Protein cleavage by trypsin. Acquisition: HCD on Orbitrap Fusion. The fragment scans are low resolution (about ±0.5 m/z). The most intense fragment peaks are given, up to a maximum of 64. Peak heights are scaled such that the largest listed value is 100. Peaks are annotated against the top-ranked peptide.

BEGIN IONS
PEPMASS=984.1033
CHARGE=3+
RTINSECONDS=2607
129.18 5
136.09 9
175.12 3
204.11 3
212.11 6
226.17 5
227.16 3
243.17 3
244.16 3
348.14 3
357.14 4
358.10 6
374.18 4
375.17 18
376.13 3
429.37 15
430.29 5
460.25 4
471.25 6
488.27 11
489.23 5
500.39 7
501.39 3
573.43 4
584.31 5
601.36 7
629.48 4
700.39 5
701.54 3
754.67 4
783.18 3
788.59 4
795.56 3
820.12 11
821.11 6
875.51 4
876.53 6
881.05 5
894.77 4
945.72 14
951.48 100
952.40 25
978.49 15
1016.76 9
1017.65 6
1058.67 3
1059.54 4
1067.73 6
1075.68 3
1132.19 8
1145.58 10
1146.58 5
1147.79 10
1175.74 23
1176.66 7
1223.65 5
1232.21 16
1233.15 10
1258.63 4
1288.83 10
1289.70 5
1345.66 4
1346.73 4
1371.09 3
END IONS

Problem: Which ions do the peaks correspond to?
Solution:
- y2 +GK, 204.11
- y4 +PK, 429.37
- y5 +A, 500.39
- y6 +E, 629.48
- y7 +A, 700.39
- y11, 1145.58
- y12 +I, 1258.63
- y13 +S, 1345.66
- y18^2+, 881.05
- y21^2+ +EED, 1067.73
- y22^2+ +E, 1132.19
- y23^2+ +S, 1175.74
- y24^2+ +L, 1232.21
- y25^2+ +L, 1288.83
- b2 +NP, 212.11
- b3 +Y, 375.17
- b4 +L, 488.27
- b5 +L, 601.36
- b9, 1075.68
- y1-H2O, 129.18
- b3-H2O, 357.14
- b4-NH3, 471.25
- b5-NH3, 584.31
- a4, 460.25
- prec-H2O^3+, 978.49
- imm Y, 136.09
- b3 iso1, 376.13
- y4 iso1, 430.29
- b4 iso1, 489.23
- y5 iso1, 501.39
- y7 iso1, 701.54
- y11 iso1, 1146.58
- y13 iso1, 1346.73

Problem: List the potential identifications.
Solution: NPYLLSEEEDGDGDASIENSDAEAPKGK
Probability correct: 99%

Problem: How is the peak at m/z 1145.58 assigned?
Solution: m/z 1145.58 represents y11, namely the last 11 residues (ENSDAEAPKGK), charge 1+.

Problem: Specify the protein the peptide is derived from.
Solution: Ribosome quality control complex subunit NEMF (Nemf, Q8CCP0), residues 412 to 439.